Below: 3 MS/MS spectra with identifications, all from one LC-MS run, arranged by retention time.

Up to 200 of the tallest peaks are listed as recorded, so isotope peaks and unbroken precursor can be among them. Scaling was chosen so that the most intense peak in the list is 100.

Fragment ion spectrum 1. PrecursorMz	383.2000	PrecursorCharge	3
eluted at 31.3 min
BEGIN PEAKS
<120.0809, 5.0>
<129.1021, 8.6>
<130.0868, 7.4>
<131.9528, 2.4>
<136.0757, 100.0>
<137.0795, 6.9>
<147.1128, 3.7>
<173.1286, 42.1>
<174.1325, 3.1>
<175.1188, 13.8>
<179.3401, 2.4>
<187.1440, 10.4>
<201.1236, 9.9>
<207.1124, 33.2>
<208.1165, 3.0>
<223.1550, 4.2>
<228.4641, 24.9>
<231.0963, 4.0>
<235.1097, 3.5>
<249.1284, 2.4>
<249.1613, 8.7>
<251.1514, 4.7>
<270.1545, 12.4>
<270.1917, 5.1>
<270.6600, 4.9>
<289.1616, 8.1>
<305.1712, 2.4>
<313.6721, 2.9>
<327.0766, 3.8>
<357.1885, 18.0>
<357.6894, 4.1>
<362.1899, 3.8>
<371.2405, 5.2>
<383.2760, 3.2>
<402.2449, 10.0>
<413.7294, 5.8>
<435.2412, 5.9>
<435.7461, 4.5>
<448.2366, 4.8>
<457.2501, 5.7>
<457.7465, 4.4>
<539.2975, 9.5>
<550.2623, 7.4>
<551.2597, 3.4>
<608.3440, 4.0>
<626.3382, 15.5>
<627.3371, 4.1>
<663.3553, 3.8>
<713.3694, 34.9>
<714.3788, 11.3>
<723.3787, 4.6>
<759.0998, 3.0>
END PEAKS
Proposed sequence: AYSLSSHLNR
Certainty: confident, 99%
Other possibilities: none found
Neutral mass: 1146.578 Da
What each peak is:
136.0757  immonium Y
137.0795  immonium Y 13C
173.1286  int. SL-CO
174.1325  int. SL-CO 13C
175.1188  y1
201.1236  int. SL
207.1124  a2
208.1165  a2 13C
223.1550  int. HL-CO
235.1097  b2
251.1514  int. HL
270.1545  y4++
289.1616  y2
313.6721  y5++
357.1885  y6++
357.6894  y6++ 13C
402.2449  y3
413.7294  y7++
448.2366  y8-H2O++
457.2501  y8++
539.2975  y4
626.3382  y5
627.3371  y5 13C
713.3694  y6
714.3788  y6 13C

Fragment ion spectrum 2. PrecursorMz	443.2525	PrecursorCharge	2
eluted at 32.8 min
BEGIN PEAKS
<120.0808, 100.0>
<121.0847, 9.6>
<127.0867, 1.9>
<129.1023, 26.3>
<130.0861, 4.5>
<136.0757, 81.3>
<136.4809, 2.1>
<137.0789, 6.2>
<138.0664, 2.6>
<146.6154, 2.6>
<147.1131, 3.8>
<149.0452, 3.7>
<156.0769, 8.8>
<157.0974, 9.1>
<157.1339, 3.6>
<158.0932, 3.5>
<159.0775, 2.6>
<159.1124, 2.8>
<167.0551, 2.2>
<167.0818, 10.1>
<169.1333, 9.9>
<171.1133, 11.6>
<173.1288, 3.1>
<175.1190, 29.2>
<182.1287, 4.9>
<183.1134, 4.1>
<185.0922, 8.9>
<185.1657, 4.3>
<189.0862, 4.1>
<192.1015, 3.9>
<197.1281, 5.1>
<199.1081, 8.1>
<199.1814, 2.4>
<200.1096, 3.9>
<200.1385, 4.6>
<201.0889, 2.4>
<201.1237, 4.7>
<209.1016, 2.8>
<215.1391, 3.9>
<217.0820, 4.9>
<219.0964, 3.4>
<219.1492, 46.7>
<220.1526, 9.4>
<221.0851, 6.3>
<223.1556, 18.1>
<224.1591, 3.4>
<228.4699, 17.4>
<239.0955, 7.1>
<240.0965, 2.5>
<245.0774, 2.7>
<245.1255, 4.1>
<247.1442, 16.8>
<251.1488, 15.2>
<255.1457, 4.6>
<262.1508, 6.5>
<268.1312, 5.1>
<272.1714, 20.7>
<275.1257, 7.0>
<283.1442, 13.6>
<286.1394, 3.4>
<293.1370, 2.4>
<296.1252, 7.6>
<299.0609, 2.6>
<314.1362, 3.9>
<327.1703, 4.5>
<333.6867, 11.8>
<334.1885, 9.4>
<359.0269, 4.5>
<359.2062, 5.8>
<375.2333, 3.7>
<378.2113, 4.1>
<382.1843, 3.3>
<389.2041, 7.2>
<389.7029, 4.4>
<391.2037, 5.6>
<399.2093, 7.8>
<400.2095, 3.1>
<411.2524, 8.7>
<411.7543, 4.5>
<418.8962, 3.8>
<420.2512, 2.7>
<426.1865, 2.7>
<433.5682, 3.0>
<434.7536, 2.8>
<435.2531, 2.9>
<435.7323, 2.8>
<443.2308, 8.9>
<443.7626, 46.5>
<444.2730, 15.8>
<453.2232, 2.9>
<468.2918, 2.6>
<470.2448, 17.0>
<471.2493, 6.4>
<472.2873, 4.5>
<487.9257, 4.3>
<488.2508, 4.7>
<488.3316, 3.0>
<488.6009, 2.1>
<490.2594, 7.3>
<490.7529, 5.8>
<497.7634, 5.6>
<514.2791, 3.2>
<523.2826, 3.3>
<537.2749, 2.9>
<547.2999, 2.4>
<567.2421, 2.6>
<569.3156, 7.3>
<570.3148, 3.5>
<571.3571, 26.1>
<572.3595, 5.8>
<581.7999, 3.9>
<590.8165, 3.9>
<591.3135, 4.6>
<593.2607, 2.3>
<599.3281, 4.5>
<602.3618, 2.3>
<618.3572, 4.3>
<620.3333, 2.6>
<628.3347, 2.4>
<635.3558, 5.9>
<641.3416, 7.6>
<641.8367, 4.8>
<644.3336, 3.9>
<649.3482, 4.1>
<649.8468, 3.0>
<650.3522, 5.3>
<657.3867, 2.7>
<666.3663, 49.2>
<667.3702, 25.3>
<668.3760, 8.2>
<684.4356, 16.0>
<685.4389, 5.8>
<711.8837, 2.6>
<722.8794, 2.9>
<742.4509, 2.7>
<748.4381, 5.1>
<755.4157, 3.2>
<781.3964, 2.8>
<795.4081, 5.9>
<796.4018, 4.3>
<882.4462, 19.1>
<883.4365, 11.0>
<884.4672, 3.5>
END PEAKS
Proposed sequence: HLM[Oxidation]LLSR
Certainty: fairly confident, 90%
Other possibilities: none found
Neutral mass: 884.490 Da
What each peak is:
158.0932  y1-NH3
175.1190  y1
223.1556  a2
224.1591  a2 13C
245.1255  y2-NH3
251.1488  b2
262.1508  y2
334.1885  b3-CH4SO
375.2333  y3
411.2524  precursor-CH4SO++
411.7543  precursor-CH4SO++ 13C
571.3571  y5-CH4SO
572.3595  y5-CH4SO 13C
635.3558  y5
684.4356  y6-CH4SO
685.4389  y6-CH4SO 13C
748.4381  y6
Looks chimeric with: FVTPSEPVAHSR [z=3] - b2 247.1442, y3 399.2093, y4 470.2448, y5 569.3156, y6 666.3663, y7 795.4081, y8 882.4462

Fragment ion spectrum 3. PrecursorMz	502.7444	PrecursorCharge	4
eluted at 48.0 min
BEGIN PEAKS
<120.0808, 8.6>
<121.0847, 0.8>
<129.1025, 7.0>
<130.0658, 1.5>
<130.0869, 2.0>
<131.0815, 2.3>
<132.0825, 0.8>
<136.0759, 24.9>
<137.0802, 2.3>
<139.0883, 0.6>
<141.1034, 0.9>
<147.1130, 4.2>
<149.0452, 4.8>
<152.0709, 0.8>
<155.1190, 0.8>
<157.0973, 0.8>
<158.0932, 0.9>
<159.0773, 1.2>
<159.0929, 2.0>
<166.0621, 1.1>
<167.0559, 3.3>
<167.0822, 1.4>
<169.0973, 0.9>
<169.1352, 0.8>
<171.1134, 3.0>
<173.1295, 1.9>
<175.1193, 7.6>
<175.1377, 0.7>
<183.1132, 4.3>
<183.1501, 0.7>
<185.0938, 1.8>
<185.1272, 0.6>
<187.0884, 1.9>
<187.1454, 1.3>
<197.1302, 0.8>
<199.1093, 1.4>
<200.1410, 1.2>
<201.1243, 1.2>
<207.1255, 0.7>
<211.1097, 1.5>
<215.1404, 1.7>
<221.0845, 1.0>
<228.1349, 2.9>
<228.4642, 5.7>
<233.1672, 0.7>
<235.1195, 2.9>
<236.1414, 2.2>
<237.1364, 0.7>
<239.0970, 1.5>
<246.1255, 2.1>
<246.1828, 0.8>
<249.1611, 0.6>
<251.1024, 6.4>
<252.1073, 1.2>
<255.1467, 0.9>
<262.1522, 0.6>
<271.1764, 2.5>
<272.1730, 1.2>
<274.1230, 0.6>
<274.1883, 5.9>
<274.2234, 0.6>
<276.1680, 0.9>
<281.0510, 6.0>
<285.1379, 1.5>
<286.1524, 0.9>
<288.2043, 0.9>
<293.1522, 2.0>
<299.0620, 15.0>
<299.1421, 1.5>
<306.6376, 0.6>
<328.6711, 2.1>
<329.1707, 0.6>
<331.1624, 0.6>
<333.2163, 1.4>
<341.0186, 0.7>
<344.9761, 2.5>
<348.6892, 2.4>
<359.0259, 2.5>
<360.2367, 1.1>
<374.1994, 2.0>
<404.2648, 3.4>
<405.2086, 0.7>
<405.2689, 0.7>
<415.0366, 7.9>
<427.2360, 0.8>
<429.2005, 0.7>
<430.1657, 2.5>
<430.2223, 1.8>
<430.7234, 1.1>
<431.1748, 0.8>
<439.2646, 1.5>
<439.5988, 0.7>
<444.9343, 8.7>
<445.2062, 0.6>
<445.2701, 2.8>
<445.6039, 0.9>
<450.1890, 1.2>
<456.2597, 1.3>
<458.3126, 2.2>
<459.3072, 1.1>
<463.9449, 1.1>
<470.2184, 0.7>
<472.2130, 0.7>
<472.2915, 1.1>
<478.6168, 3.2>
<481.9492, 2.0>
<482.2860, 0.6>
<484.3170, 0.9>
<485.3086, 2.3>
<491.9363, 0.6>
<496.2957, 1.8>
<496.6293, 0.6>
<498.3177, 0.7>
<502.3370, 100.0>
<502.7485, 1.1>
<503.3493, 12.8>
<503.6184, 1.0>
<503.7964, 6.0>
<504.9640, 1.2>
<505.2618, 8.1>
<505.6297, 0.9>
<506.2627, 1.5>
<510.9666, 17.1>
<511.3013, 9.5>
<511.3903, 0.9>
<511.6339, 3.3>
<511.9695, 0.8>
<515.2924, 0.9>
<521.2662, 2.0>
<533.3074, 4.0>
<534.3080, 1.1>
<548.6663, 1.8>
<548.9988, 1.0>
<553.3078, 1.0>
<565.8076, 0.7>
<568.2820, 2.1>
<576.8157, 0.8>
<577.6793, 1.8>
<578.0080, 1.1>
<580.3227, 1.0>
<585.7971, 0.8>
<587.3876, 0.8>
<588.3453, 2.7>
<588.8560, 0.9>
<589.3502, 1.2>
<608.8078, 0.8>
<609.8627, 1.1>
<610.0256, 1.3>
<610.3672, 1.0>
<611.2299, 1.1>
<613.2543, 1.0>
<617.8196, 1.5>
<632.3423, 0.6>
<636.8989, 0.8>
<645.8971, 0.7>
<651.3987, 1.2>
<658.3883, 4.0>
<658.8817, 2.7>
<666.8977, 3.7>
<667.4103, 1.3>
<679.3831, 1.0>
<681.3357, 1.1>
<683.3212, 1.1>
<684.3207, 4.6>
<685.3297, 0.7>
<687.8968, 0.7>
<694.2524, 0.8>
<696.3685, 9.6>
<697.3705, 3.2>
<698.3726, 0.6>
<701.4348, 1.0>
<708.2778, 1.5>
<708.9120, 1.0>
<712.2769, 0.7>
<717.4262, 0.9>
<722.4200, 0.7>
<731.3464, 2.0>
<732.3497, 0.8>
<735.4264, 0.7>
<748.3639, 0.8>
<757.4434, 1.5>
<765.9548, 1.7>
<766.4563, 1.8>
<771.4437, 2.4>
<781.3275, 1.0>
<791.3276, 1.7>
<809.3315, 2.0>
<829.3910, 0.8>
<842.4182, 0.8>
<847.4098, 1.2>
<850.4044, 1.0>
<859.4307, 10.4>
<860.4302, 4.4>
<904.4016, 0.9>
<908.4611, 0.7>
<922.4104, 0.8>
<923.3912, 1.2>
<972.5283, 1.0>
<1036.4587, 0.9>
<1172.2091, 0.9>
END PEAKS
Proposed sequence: LNPHWDGDTIYYETRK
Certainty: fairly confident, 90%
Other possibilities: none found
Neutral mass: 2006.948 Da
What each peak is:
129.1025  y1-H2O
130.0869  y1-NH3
136.0759  immonium Y
137.0802  immonium Y 13C
147.1130  y1
159.0929  immonium W
200.1410  a2
211.1097  b2-NH3
228.1349  b2
348.6892  y5++
404.2648  y3
405.2689  y3 13C
430.2223  y6++
430.7234  y6++ 13C
502.7485  precursor++++
515.2924  y4-H2O
533.3074  y4
534.3080  y4 13C
585.7971  y9-H2O++
696.3685  y5
697.3705  y5 13C
698.3726  y5 13C2
708.2778  int. PHWDGD
842.4182  y6-NH3
859.4307  y6
860.4302  y6 13C
972.5283  y7
1036.4587  b9

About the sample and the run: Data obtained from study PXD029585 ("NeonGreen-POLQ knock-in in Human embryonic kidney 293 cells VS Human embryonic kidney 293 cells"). Origin (species): Homo sapiens. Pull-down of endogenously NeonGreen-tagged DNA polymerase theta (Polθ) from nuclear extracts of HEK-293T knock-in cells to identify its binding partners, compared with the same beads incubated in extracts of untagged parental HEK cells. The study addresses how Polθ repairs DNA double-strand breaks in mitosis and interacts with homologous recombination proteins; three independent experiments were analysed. Conditions of this sample: strain: HEK-293T; material: nuclear extract; extract: mNeonGreen-Trap immunoprecipitation. Peptides were generated by digestion with trypsin. MS/MS on Orbitrap Exploris 480, fragmentation by HCD.